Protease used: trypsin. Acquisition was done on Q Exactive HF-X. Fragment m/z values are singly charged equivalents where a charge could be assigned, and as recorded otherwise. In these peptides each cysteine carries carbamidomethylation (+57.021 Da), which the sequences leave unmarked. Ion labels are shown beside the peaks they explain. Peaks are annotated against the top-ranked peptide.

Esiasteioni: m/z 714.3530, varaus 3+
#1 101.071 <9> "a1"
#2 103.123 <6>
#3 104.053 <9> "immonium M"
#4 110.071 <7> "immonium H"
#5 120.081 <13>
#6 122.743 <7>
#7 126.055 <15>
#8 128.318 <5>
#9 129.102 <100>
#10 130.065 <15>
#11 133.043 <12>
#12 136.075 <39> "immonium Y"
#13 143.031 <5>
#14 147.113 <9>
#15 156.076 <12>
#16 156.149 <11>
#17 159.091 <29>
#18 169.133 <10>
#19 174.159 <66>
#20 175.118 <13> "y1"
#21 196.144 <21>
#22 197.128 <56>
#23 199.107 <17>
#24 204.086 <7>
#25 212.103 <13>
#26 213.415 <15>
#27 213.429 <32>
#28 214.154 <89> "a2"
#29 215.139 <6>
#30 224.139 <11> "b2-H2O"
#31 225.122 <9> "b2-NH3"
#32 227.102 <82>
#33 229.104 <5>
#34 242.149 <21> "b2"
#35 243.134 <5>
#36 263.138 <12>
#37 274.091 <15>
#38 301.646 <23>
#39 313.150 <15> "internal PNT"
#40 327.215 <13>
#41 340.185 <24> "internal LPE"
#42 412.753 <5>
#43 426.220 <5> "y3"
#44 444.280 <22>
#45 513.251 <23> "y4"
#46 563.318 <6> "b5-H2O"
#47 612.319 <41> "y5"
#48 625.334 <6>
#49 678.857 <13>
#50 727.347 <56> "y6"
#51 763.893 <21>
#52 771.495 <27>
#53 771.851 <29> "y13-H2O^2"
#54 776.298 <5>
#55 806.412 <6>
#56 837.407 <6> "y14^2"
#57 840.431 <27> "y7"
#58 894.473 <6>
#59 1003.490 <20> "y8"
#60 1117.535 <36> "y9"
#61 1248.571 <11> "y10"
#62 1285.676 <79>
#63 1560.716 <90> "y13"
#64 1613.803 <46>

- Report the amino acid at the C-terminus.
  That is arginine (R).

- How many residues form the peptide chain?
  18 residues in total.

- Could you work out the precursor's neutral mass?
  A neutral mass of 2140.037 Da follows from (m/z − 1.00728) × 3.

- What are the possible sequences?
  1. QLPELPNTMNYIDVSHNR - confident

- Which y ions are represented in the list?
  y1, y3, y4, y5, y6, y7, y8, y9, y10, y13 and y14.